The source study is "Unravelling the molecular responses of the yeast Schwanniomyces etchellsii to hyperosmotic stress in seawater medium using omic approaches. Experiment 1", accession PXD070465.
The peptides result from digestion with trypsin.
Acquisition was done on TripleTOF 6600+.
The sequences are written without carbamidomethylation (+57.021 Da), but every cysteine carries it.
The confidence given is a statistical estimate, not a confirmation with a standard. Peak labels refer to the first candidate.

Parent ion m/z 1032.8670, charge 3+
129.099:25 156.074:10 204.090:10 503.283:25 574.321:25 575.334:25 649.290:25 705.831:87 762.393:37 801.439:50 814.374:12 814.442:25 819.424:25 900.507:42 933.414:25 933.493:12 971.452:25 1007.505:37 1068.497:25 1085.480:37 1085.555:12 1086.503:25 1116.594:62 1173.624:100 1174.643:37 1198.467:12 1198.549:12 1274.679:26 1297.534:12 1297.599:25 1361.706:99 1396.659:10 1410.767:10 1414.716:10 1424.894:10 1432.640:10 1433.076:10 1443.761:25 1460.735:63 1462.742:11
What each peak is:
- 503.283: y5
- 574.321: y6
- 801.439: y8
- 900.507: y9
- 1116.594: y11
- 1173.624: y12
- 1274.679: y13
- 1361.706: y14
- 1460.735: y15
- 971.452: b9
- 1085.480: b10
- 1297.599: b12
- 649.290: b12(2+)
- 705.831: b13(2+)
- 762.393: b14(2+)
Best match: GGYTVHQVENPDIIIVSTGSEVNIAVEGAK, 90%
Formula: C135H218N36O47
Theoretical neutral mass: 3095.5775 Da
Error: +0.5 ppm
Backbone bonds with an ion: 14 of 29
Order taken from the database: G1-E9, P11-D12, S20-E21, N23-I24, V26-K30